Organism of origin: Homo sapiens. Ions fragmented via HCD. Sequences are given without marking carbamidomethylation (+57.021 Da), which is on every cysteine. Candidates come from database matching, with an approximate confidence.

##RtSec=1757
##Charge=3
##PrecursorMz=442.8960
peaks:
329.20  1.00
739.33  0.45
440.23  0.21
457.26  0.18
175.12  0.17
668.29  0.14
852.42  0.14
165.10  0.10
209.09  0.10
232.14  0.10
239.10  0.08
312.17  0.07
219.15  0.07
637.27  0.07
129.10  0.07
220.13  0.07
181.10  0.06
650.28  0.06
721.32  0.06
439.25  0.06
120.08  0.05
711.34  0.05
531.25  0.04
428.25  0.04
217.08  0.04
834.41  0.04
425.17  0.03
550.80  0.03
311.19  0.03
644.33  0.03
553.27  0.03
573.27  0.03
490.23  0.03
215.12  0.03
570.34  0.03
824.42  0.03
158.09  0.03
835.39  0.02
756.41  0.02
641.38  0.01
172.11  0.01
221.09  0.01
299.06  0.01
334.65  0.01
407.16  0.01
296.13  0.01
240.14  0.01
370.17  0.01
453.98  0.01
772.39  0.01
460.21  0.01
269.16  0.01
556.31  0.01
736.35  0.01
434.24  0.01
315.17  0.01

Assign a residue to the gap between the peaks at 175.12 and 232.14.
Gap: 57.02 | Match: glycine (G) | Residue mass: 57.02

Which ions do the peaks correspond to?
[(175.12, "y(1) +R"), (232.14, "y(2) +G"), (329.20, "y(3) +P"), (165.10, "y(3)^2"), (457.26, "y(4) +Q"), (570.34, "y(5) +L"), (641.38, "y(6) +A"), (756.41, "y(7) +D"), (550.80, "y(10)^2 +SEK"), (158.09, "y(1)-17"), (215.12, "y(2)-17"), (311.19, "y(3)-18"), (312.17, "y(3)-17"), (439.25, "y(4)-18"), (440.23, "y(4)-17"), (434.24, "y(8)-17^2"), (209.09, "b(2)-18"), (296.13, "b(3)-18"), (425.17, "b(4)-18"), (553.27, "b(5)-18"), (668.29, "b(6)-18"), (334.65, "b(6)-18^2"), (739.33, "b(7)-18"), (370.17, "b(7)-18^2"), (852.42, "b(8)-18"), (217.08, "SE internal"), (315.17, "KDA internal"), (428.25, "KDAL internal"), (460.21, "SEKD internal")]

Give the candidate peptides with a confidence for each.
* EPSEKDALQPGR, 99%